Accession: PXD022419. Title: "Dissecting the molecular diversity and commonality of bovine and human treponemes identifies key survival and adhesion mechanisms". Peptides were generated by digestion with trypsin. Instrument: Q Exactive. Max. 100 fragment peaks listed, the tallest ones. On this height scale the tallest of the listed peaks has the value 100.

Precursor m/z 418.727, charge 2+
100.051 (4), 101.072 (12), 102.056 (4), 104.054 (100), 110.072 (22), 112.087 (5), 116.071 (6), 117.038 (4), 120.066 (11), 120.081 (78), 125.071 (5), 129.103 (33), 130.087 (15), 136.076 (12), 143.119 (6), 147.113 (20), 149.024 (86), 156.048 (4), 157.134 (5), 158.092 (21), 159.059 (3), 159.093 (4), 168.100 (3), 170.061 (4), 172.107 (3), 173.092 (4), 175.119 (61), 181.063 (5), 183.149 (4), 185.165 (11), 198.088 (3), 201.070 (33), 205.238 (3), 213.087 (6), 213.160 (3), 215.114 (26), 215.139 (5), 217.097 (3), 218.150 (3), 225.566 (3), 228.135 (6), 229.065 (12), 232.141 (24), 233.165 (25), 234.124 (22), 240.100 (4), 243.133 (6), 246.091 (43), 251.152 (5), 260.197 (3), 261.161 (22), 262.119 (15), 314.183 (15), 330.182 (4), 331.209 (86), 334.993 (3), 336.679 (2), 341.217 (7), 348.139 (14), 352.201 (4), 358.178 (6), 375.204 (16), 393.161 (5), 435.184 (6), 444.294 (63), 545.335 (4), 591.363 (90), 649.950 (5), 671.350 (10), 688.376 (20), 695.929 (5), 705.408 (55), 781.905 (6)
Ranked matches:
- MNFLVGR (0.99)
Modified residues: none; Calculated mass: 835.4374 Da; Explained intensity: 65%; Precursor neutral mass: 835.439 Da; Stretches of unproven order: none
Fragment matches: immonium M = 104.05, y5 = 591.36, y3 = 331.21, immonium F = 120.08, y4 = 444.29, y1 = 175.12, y6 = 705.41, b2 = 246.09, y2-NH3 = 215.11, internal FL-CO = 233.17, y2 = 232.14, internal FL = 261.16, internal NF-CO = 234.12, y1-NH3 = 158.09, y6-NH3 = 688.38, internal NFL = 375.20, y3-NH3 = 314.18, internal NF = 262.12, b2-NH3 = 229.07, internal LV-CO = 185.17, b3 = 393.16, immonium R-NH3 = 112.09, internal LV = 213.16